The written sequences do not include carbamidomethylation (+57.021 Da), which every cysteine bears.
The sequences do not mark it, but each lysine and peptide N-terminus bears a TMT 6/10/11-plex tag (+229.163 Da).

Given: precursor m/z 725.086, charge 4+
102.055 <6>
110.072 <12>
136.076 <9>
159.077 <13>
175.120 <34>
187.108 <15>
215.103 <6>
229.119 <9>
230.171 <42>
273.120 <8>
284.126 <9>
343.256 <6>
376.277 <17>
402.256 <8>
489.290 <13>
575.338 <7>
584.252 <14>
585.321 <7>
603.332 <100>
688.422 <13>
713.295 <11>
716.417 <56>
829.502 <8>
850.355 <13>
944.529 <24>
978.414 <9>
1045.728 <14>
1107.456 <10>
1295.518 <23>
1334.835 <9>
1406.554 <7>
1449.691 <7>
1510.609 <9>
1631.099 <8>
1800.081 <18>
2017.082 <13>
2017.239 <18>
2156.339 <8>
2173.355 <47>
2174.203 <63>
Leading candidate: TASNIIDVSAADSQGMEQHEYMDR
Conf.: 99%
Mods: only the fixed ones
Calculated mass: 2896.3170 Da
From protein: Ragulator complex protein LAMTOR1 (LAMTOR1, Q6IAA8)
Neutral mass: 2896.315 Da
Stretches of unproven order: T1-A2, V8-D12, S13-Q14, G15-M16, Y21-D23
Explained peaks: 175.12 y1+, 584.25 y4+, 713.30 y5+, 850.36 y6+, 284.13 y6+++, 978.41 y7+, 1107.46 y8+, 1295.52 y10+, 1510.61 y12+, 402.26 b2+, 489.29 b3+, 603.33 b4+, 716.42 b5+, 829.50 b6+, 944.53 b7+, 273.12 y2-NH3+, 1406.55 y11-NH3+, 585.32 b4-H2O+, 575.34 a4+, 688.42 a5+, 159.08 int AS, 187.11 int VS, 215.10 int DV, 229.12 int ID, 102.06 Imm-E, 110.07 Imm-H, 136.08 Imm-Y, 230.17 intact tag

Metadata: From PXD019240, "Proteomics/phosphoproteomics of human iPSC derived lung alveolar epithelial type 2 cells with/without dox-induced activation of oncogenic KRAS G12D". The origin of the sample is Homo sapiens. Experimental condition: strain: iPSC line with NKX2-1 GFP and SFTPC tdTomato reporters; material: iPSC-derived alveolar epithelial type 2 cells; genotype: doxycycline-inducible KRAS G12D in AAVS1; extract: whole proteome; tmt mix: doxycycline vs vehicle. Proteolysis was carried out with trypsin. Measured on Q Exactive HF-X. Multiply charged fragments may be listed at their singly charged m/z, since the data were charge-deconvoluted.